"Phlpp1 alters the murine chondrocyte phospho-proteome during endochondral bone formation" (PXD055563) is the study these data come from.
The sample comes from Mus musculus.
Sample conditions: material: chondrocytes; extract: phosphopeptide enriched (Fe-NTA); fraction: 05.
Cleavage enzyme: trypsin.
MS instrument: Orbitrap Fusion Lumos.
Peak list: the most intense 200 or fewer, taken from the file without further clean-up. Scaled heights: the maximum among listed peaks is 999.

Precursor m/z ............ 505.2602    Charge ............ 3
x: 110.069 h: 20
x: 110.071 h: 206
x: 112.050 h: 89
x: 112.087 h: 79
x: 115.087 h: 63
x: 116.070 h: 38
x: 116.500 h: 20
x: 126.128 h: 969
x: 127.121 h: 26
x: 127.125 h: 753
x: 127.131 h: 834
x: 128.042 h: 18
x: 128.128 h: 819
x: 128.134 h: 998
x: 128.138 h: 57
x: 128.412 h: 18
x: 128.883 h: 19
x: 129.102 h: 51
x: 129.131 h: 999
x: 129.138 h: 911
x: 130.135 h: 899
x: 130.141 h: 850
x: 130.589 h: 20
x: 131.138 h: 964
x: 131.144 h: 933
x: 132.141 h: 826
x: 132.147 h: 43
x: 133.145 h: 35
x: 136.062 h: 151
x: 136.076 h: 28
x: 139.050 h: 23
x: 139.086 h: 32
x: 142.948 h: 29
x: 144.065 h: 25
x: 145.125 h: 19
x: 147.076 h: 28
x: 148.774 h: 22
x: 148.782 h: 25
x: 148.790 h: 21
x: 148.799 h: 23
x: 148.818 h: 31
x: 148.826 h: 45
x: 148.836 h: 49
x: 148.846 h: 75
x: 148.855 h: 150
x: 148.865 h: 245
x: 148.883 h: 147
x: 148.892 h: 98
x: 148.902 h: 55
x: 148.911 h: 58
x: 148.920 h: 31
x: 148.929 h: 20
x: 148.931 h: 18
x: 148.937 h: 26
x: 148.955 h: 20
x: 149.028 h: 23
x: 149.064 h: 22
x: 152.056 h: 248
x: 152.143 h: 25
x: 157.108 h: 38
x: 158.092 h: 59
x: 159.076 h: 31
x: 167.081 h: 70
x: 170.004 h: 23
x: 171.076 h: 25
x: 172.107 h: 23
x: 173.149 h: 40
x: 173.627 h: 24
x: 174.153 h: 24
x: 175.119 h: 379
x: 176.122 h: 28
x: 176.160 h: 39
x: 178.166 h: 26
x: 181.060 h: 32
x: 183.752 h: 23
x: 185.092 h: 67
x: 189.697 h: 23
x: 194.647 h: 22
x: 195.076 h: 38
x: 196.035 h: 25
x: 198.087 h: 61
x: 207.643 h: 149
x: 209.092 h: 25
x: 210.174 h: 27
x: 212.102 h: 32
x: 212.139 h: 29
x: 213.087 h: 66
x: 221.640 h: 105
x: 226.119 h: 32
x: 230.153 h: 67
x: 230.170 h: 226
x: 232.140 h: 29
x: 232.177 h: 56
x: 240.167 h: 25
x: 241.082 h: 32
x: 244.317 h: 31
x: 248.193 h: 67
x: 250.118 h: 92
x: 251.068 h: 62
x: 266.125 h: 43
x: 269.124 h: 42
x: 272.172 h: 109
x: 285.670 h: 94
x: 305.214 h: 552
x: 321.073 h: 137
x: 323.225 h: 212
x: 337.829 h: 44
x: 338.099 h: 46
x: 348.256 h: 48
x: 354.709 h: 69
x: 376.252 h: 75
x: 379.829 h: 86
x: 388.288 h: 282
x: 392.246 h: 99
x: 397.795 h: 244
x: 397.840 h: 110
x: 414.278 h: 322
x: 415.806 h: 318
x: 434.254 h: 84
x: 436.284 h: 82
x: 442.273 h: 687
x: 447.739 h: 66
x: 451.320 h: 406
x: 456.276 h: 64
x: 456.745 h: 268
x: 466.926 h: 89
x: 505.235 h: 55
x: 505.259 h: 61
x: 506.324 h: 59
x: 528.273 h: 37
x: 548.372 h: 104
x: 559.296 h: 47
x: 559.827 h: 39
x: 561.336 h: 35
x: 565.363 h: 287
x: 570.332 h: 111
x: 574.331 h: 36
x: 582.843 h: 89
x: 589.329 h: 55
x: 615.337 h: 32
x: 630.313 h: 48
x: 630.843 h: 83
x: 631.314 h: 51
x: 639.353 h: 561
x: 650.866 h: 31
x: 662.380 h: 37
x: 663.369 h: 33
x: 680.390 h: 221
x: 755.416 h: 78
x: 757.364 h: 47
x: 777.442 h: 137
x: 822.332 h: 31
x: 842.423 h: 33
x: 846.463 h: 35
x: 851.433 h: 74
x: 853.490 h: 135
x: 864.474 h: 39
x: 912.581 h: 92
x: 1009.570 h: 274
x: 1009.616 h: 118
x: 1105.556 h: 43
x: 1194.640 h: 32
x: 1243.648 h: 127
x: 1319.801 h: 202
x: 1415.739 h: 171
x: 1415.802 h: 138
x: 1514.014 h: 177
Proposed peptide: [TMTpro]-HQS[Phospho]PDNK[TMTpro]
Reliability: very strong
Modified residues: a TMTpro tag on the N-terminus, phosphorylation on S3 and a TMTpro tag on K7
Mass error: +0.3 ppm
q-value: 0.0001
Source protein: Zinc finger protein 367 (Znf367, Q0VDT2)
Residues: 253-259
Observed mass: 1512.759 Da
Order taken from the database: none
Peak identities: 451.320 [y1], 565.363 [y2], 680.390 [y3], 777.442 [y4], 442.273 [b1], 221.640 [b1++], 570.332 [b2], 285.670 [b2++], 662.380 [y3-H2O], 663.369 [y3-NH3], 846.463 [y5-H3PO4], 639.353 [b3-H3PO4], 851.433 [b5-H3PO4], 414.278 [a1], 505.259 [p+++], 110.071 [imm H], 305.214 [cleaved tag], 126.128 [reporter], 127.121 [reporter], 127.125 [reporter], 127.131 [reporter], 128.128 [reporter], 128.134 [reporter], 128.138 [reporter], 129.131 [reporter], 129.138 [reporter], 130.135 [reporter], 130.141 [reporter], 131.138 [reporter], 131.144 [reporter], 132.141 [reporter], 132.147 [reporter], 133.145 [reporter]